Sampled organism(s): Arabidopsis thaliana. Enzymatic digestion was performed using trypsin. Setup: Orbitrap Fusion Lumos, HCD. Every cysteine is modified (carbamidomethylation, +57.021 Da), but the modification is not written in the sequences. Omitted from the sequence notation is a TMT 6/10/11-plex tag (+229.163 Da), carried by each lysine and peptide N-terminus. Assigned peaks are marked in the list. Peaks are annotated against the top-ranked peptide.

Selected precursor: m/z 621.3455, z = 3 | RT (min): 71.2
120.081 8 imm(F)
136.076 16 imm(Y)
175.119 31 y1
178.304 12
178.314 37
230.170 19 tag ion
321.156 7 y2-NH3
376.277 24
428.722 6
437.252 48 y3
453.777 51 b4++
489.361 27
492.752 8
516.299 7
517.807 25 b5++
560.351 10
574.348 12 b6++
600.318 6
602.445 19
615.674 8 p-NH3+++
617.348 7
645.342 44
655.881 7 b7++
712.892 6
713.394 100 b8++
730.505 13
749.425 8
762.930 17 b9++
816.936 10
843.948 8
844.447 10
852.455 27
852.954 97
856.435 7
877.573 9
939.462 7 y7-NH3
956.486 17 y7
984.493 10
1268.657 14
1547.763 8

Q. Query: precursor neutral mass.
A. 1861.015 Da; that is (m/z − 1.00728) times 3.

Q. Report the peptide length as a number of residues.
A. The peptide has 11 residues.

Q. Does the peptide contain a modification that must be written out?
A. Negative.

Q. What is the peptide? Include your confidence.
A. GFKDQIYDVYR
Probability: 99%

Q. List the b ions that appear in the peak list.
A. b4, b5, b6, b7, b8 and b9.

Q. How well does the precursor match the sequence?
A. Using the theoretical m/z of 621.3453, one obtains an error of +0.4 ppm.